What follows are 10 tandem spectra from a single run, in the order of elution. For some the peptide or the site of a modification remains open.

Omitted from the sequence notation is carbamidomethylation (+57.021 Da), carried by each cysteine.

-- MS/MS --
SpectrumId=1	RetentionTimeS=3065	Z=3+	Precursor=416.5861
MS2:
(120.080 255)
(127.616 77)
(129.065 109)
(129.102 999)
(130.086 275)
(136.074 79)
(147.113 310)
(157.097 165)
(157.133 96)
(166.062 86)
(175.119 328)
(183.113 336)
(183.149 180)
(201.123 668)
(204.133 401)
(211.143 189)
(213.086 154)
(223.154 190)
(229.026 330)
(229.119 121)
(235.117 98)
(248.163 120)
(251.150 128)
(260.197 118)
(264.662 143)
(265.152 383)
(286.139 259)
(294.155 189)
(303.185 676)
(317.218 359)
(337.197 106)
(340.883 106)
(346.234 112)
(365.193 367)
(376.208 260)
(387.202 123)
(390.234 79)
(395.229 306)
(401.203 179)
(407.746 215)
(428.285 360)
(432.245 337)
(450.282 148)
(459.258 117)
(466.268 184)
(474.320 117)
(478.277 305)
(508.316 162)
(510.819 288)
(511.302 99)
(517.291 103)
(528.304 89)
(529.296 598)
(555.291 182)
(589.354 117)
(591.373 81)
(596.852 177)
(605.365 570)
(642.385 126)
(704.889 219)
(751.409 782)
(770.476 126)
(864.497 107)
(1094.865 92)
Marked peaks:
m/z 147.113: y1+ +K
m/z 204.133: y2+ +G
m/z 317.218: y3+ +L
m/z 432.245: y4+ +N(+0.98)
m/z 529.296: y5+ +P
m/z 265.152: y5++
m/z 642.385: y6+ +L
m/z 770.476: y7+ +K
m/z 510.819: y9++ +HI
m/z 129.065: b2+ +AG
m/z 365.193: b4+ +VH
m/z 478.277: b5+ +I
m/z 466.268: b9++
m/z 129.102: y1-H2O+
m/z 130.086: y1-NH3+
m/z 589.354: b6-NH3+
m/z 337.197: a4+
m/z 450.282: a5+
m/z 286.139: int. N(+0.98)LG
m/z 294.155: int. GVH
Putative IDs:
1. AGVHIKLPN(+0.98)LGK	99%
Mods: deamidation on N9
Molecular formula: C57H98N16O15
Calculated mass: 1246.7398 Da
Share of listed intensity explained: 39%
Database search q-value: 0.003
Protein match: Creatine kinase B-type (CKB, P12277)

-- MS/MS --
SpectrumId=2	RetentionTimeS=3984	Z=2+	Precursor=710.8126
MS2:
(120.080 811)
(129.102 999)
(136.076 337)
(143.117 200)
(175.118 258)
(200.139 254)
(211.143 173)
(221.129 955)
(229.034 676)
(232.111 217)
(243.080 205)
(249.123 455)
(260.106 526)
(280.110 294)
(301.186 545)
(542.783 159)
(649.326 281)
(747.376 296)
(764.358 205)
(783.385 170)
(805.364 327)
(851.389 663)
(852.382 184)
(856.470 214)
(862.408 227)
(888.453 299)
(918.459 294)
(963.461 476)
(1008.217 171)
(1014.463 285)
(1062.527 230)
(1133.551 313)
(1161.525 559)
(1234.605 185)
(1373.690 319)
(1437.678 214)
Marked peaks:
m/z 301.186: y3+ +PGK
m/z 649.326: y6+ +SFN
m/z 764.358: y7+ +N(+0.98)
m/z 851.389: y8+ +S
m/z 1014.463: y9+ +Y
m/z 1161.525: y10+ +F
m/z 260.106: b2+ +VC
m/z 129.102: y1-H2O+
m/z 232.111: a2+
m/z 120.080: imm(F)
m/z 136.076: imm(Y)
Putative IDs:
1. VCFYSN(+0.98)SFNPGK	90%
2. VCFYSNSFN(+0.98)PGK	5%
Mods: deamidation on N6
Molecular formula: C64H89N15O20S
Calculated mass: 1419.6129 Da
Share of listed intensity explained: 42%
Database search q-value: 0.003
Protein match: Protein-tyrosine kinase 2-beta (PTK2B, Q14289)

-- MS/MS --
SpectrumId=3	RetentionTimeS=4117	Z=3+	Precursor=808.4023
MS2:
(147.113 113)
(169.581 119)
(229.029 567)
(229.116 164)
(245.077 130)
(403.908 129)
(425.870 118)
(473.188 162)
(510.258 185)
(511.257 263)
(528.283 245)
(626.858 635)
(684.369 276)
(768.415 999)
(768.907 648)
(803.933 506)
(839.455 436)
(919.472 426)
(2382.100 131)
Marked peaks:
m/z 626.858: y12++
m/z 684.369: y13++ +N(+0.98)
m/z 768.415: y15++ +PA
m/z 803.933: y16++ +A
m/z 839.455: y17++ +A
m/z 919.472: y18++ +C
m/z 229.116: b2+ +LD
m/z 473.188: b4+ +ED
m/z 245.077: int. DE
Putative IDs:
1. LDEDLCAAPAN(+0.98)GGNVSRPPVTLR	90%
Mods: deamidation on N11
Molecular formula: C101H167N31O36S
Calculated mass: 2422.1911 Da
Share of listed intensity explained: 60%
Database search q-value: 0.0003
Protein match: Poly(rC)-binding protein 4 (PCBP4, P57723)

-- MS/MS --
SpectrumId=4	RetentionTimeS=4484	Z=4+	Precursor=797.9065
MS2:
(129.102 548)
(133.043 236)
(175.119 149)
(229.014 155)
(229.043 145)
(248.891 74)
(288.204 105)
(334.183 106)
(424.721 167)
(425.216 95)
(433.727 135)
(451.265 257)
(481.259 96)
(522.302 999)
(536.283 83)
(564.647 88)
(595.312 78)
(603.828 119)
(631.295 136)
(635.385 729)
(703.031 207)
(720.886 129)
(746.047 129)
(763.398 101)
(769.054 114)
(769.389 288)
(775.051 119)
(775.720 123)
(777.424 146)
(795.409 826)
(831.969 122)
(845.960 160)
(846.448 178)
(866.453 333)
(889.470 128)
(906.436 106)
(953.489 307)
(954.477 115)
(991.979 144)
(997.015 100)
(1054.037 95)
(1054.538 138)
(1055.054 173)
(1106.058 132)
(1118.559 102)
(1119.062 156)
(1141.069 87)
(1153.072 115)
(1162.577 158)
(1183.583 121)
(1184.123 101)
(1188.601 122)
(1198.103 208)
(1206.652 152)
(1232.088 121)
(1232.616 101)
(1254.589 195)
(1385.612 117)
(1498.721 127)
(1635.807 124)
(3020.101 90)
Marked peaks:
m/z 175.119: y1+ +R
m/z 288.204: y2+ +I
m/z 451.265: y3+ +Y
m/z 522.302: y4+ +A
m/z 635.385: y5+ +I
m/z 795.409: y6+ +C
m/z 866.453: y7+ +A
m/z 433.727: y7++
m/z 953.489: y8+ +S
m/z 1254.589: y11+ +GDE
m/z 1385.612: y12+ +M
m/z 1498.721: y13+ +L
m/z 991.979: y17++
m/z 1106.058: y19++ +LN(+0.98)
m/z 1162.577: y20++ +I
m/z 769.389: y27++++
m/z 1206.652: b11+
m/z 603.828: b11++
m/z 720.886: b13++ +PH
m/z 777.424: b14++ +I
m/z 845.960: b15++ +H
m/z 1054.037: b19++
m/z 703.031: b19+++
m/z 1118.559: b20++ +E
m/z 746.047: b20+++
m/z 775.051: b21+++ +S
m/z 425.216: y7-NH3++
m/z 424.721: b8-NH3++
m/z 481.259: b9-NH3++
m/z 595.312: b11-NH3++
m/z 1153.072: b21-H2O++
m/z 1188.601: b22-H2O++
m/z 536.283: int. PVHTT
m/z 133.043: imm(C(cam))
m/z 1054.538: b19++ iso1
m/z 1119.062: b20++ iso1
Putative IDs:
1. NSKPVHTTILN(+0.98)PHIHLMGDESACIAYIR	80%
2. N(+0.98)SKPVHTTILNPHIHLMGDESACIAYIR	15%
Protein match: Calcium/calmodulin-dependent protein kinase type II subunit alpha (CAMK2A, Q9UQM7)

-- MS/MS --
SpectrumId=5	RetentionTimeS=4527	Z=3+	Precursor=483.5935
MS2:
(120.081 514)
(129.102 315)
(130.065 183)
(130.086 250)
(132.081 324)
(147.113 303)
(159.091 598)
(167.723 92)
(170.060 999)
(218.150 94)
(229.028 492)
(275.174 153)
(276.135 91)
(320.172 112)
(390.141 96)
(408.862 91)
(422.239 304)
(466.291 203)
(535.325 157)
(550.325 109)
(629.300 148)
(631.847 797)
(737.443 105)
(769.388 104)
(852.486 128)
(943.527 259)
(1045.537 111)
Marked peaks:
m/z 147.113: y1+ +K
m/z 218.150: y2+ +A
m/z 275.174: y3+ +G
m/z 422.239: y4+ +F
m/z 535.325: y5+ +L
m/z 943.527: y9+
m/z 550.325: y10++ +R
m/z 631.847: y11++ +Y
m/z 129.102: y1-H2O+
m/z 130.086: y1-NH3+
m/z 276.135: int. FGA
m/z 320.172: int. YR
m/z 120.081: imm(F)
m/z 159.091: imm(W)
Putative IDs:
1. WYRPPDVLFGAK	99%
Mods: none
Molecular formula: C71H101N17O16
Calculated mass: 1447.7612 Da
Share of listed intensity explained: 57%
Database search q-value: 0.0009
Protein match: Cyclin-dependent kinase 5 (CDK5, Q00535)

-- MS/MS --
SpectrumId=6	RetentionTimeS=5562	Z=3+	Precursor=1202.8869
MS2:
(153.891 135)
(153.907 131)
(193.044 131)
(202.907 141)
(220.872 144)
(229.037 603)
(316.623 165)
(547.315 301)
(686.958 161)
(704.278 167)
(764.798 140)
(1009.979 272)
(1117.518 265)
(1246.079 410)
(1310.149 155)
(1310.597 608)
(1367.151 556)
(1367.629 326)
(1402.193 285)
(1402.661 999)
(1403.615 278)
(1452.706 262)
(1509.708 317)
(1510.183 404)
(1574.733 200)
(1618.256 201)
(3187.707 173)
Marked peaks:
m/z 1246.079: y21++
m/z 1310.597: y22++ +E
m/z 1367.151: y23++ +L
m/z 1402.661: y24++ +A
m/z 1509.708: y26++ +DV
m/z 704.278: b7+
Putative IDs:
1. VGESSEDVALEEETIYEN(+0.98)EGFRPYAEDTLSAR	45%

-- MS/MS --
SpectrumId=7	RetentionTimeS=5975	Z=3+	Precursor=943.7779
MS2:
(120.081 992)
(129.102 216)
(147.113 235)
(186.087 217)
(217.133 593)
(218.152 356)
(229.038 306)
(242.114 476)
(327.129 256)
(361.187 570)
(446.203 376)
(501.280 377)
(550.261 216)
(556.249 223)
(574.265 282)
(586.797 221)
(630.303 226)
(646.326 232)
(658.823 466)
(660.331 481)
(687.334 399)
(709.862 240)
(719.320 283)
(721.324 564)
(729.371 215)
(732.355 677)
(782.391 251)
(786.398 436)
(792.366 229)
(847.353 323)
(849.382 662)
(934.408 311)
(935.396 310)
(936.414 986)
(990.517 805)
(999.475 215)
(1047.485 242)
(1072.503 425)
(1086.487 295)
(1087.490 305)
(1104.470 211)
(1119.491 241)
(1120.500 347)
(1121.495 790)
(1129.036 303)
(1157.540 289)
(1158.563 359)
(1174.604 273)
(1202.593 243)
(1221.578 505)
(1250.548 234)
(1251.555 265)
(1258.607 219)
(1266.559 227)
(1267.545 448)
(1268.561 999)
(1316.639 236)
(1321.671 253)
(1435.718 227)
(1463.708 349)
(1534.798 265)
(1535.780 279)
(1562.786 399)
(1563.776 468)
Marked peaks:
m/z 147.113: y1+ +K
m/z 550.261: y11++
m/z 1129.036: y23++
m/z 1072.503: b10+
m/z 1316.639: b12+ +LM
m/z 129.102: y1-H2O+
m/z 1119.491: b22-NH3++
Putative IDs:
1. ASEWVQQVSGLMDGKGGGKDVSAQATGK and a potassium ion in place of a proton (+37.956 Da), position not fixed by the fragments	40%

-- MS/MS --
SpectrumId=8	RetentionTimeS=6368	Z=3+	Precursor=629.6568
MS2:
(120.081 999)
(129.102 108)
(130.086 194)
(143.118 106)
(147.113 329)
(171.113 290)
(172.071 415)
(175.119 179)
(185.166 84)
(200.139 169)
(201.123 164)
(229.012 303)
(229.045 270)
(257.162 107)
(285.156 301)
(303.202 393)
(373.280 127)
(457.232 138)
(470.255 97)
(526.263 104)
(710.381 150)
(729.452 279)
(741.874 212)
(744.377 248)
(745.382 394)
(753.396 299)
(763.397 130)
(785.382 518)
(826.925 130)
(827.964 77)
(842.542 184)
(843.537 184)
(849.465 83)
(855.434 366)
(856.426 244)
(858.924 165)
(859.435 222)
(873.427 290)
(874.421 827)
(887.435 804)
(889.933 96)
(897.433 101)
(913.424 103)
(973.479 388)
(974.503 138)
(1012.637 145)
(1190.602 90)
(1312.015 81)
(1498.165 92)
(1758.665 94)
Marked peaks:
m/z 147.113: y1+ +K
m/z 303.202: y3+ +GV
m/z 785.382: y7+
m/z 913.424: y8+ +Q
m/z 457.232: y8++
m/z 741.874: y13++
m/z 858.924: y15++ +FS
m/z 887.435: y16++ +G
m/z 171.113: b2+ +LG
m/z 974.503: b9+
m/z 129.102: y1-H2O+
m/z 130.086: y1-NH3+
m/z 826.925: y15-CH4SO++
m/z 855.434: y16-CH4SO++
m/z 143.118: a2+
m/z 120.081: imm(F)
Putative IDs:
1. LGFSEVELVQM(+15.99)VVDGVK with a sodium ion in place of a proton (+21.982 Da) (unlocalised)	40%

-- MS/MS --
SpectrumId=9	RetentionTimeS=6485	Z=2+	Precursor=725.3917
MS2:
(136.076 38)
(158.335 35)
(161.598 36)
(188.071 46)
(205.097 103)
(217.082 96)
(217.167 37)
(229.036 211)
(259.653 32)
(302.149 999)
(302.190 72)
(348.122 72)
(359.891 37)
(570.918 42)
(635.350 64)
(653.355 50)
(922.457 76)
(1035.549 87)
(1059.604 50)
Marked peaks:
m/z 205.097: y1+ +W
m/z 302.149: y2+ +P
m/z 653.355: b7+
m/z 922.457: b10+ +PDG
m/z 1035.549: b11+ +L
m/z 635.350: b7-H2O+
Putative IDs:
1. LLGPNASPDGLIPW	90%
Mods: none
Molecular formula: C68H104N16O19
Calculated mass: 1448.7664 Da
Share of listed intensity explained: 63%
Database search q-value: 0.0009
Protein match: Signal transducer and activator of transcription 1-alpha/beta (STAT1, P42224)

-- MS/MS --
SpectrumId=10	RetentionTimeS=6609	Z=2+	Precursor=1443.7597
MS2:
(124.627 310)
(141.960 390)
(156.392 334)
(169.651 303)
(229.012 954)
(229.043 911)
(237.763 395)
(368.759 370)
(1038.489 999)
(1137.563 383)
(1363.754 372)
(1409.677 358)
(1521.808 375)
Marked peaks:
m/z 1038.489: y9+
m/z 1137.563: y10+ +V
m/z 1363.754: y12+ +LL
m/z 1521.808: y14+ +AS
Putative IDs:
1. EALLMDPVDGPILASLLVGPCALEYTK at M+1	60%

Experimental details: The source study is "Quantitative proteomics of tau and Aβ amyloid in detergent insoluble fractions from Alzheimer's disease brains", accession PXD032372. Organism: Homo sapiens. Conditions of this sample: material: frontal cortex; clinical group: Alzheimer's disease. Digested with trypsin. Spectra were acquired by HCD fragmentation; the instrument was Orbitrap Eclipse.